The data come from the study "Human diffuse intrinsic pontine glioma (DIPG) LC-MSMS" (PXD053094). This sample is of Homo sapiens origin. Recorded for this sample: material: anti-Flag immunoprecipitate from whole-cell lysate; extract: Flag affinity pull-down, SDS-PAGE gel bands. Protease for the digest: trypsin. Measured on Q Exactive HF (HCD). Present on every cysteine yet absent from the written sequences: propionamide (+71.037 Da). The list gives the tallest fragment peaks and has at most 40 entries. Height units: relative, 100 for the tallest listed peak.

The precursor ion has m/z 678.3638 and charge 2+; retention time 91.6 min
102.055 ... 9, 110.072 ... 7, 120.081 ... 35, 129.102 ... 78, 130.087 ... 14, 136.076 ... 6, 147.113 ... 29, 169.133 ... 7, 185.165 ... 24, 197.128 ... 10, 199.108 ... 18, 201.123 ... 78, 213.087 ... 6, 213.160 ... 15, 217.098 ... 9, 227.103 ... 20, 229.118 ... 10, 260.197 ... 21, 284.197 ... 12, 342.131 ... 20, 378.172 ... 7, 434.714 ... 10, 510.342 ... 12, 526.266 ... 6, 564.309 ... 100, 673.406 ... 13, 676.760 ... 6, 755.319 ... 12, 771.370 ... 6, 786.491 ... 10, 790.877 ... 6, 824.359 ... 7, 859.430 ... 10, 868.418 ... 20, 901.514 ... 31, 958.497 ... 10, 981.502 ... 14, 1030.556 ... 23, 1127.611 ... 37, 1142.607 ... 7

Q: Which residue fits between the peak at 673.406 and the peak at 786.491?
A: The interval measures 113.085 and matches leucine or isoleucine (L/I), residue mass 113.084.

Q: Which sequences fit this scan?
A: DLPEDLYHLIK (0.99)

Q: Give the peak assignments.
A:
y1 147.113
y2 260.197
y4 510.342
y5 673.406
y6 786.491
y7 901.514
y8 1030.556
y9 1127.611
y9++ 564.309
b2 229.118
y1-H2O 129.102
y1-NH3 130.087
a2 201.123
internal-PE-CO 199.108
internal-PE 227.103
internal-PED 342.131
immonium E 102.055
immonium H 110.072
immonium Y 136.076